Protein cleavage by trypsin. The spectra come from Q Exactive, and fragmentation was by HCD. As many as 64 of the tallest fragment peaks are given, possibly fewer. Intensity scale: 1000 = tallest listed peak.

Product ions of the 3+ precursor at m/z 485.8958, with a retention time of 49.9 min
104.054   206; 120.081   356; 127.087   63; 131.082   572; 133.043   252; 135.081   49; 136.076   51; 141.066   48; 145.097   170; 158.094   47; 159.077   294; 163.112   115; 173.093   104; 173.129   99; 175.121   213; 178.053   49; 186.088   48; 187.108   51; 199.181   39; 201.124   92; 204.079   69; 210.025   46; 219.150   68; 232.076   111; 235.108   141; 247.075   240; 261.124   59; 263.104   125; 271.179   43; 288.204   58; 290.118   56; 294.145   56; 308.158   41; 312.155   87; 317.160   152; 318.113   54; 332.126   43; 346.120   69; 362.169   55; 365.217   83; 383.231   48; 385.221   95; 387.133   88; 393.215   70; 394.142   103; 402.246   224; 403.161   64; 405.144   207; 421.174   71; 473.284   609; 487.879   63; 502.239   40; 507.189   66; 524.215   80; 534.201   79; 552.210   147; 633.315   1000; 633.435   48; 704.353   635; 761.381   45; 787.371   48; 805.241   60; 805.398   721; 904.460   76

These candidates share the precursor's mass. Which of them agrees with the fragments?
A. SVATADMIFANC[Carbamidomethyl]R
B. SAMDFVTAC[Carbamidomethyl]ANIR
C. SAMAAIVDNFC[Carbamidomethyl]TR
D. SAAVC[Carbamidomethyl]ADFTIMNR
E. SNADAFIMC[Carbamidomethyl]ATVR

B

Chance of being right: 0.99
Explained peaks: 175.12 y1; 288.20 y2; 402.25 y3; 473.28 y4; 633.32 y5; 317.16 y5^2; 704.35 y6; 805.40 y7; 904.46 y8; 159.08 b2; 290.12 b3; 405.14 b4; 552.21 b5; 158.09 y1-NH3; 271.18 y2-NH3; 385.22 y3-NH3; 141.07 b2-H2O; 387.13 b4-H2O; 534.20 b5-H2O; 131.08 a2; 524.22 a5; 145.10 TA-CO internal; 173.09 TA internal; 173.13 VT-CO internal; 186.09 AN internal; 201.12 VT internal; 204.08 AC[Carbamidomethyl]-CO internal; 232.08 AC[Carbamidomethyl] internal; 235.11 DF-CO internal; 247.08 MD internal; 263.10 DF internal; 318.11 AMD internal; 346.12 C[Carbamidomethyl]AN internal; 362.17 DFV internal; 394.14 MDF internal; 104.05 M immonium; 120.08 F immonium; 133.04 C(cam) immonium